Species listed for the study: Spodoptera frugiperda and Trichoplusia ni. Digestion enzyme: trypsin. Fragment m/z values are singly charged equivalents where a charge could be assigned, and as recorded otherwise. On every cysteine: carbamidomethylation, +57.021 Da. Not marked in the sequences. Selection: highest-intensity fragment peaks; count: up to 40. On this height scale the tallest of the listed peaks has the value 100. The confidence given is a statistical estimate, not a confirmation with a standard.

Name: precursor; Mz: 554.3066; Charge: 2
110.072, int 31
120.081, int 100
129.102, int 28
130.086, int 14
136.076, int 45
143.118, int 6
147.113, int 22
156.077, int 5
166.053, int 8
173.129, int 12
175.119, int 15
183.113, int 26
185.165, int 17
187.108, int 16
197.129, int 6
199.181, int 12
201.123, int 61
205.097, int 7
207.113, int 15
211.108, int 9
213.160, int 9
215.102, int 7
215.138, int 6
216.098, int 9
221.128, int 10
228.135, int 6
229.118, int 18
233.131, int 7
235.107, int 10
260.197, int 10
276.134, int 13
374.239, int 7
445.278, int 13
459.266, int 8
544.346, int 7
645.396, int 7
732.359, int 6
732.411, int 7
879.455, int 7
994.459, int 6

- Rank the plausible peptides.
    EVFSTVANIK, very strong, 99%

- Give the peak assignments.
  120.081 immonium F | 129.102 y1-H2O | 130.086 y1-NH3 | 147.113 y1 | 201.123 a2 | 207.113 int(FS-CO) | 211.108 b2-H2O | 228.135 int(NI) | 229.118 b2 | 235.107 int(FS) | 260.197 y2 | 374.239 y3 | 445.278 y4 | 544.346 y5 | 645.396 y6

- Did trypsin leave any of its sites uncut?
  None were missed.